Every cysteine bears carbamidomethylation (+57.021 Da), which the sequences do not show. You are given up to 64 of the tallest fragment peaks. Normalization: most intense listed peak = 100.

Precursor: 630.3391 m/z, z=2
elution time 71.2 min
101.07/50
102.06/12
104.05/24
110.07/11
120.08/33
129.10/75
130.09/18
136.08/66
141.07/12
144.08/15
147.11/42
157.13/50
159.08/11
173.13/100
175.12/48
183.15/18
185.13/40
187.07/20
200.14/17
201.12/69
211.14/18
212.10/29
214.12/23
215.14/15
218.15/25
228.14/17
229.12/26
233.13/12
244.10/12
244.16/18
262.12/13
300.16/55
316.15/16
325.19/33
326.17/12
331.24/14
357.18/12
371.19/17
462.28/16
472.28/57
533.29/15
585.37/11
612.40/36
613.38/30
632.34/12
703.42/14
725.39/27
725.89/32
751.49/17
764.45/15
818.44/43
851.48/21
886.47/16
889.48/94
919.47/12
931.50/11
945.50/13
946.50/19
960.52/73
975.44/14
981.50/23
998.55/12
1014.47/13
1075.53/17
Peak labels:
y1	147.11
y2	218.15
y3	331.24
y4	462.28
y6	703.42
y7	818.44
y8	889.48
y9	960.52
b2	187.07
b3	300.16
b4	371.19
y1-H2O	129.10
y1-NH3	130.09
y2-H2O	200.14
y2-NH3	201.12
a2	159.08
int(DQL)	357.18
imm. Q	101.07
imm. M	104.05
Hits:
- ADLAADQLMIAK (very high)
Mods: none; Monoisotopic mass: 1258.6591 Da; Precursor error: +3.6 ppm; Share of listed intensity explained: 39%; Bond coverage: 9 of 11; Measured neutral mass: 1258.664 Da; Stretches of unproven order: A1-D2, Q7-L8

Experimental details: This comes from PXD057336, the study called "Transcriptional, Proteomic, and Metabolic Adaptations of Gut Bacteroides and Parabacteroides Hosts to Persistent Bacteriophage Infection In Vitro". Cleaved with trypsin. For these measurements the instrument was Orbitrap Exploris 480 and fragmentation was done by HCD.